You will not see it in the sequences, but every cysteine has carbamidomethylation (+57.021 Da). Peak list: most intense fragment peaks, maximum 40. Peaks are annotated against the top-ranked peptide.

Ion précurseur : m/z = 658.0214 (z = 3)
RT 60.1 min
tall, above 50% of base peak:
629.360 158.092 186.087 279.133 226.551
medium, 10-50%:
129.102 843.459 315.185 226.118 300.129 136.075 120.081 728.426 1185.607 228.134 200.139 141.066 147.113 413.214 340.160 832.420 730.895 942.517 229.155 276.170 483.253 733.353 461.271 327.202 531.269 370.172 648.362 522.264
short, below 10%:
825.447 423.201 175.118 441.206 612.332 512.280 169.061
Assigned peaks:
m/z 629.360: y6
m/z 158.092: a2
m/z 186.087: b2
m/z 129.102: y1-H2O
m/z 843.459: y8
m/z 315.185: y6++
m/z 300.129: b3
m/z 120.081: immonium F
m/z 728.426: y7
m/z 1185.607: y11
m/z 228.134: int. NL
m/z 200.139: int. NL-CO
m/z 147.113: y1
m/z 413.214: b4
m/z 730.895: y13++
m/z 942.517: y9
m/z 276.170: int. FK
m/z 483.253: int. PASNL
m/z 461.271: y4
m/z 327.202: int. NLV
m/z 370.172: int. PASN
m/z 825.447: y8-H2O
m/z 612.332: y6-NH3
m/z 512.280: b5
m/z 169.061: b2-NH3
Leading candidate: NANLVFKDQVDVPASNLK 0.99
PTMs: none
Molecular formula: C87H142N24O28
Precursor mass error: -0.1 ppm
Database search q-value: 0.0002
Source protein: Small ribosomal subunit protein uS8 (rpsH, A0ABX5QRI2)
Precursor neutral mass: 1971.042 Da

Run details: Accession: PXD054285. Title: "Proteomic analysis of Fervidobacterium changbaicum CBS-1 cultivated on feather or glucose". The sample analysed here came from Fervidobacterium changbaicum. Experimental condition: strain: CBS-1; genome: CP026721. Enzyme: trypsin. Source instrument: Orbitrap Exploris 480.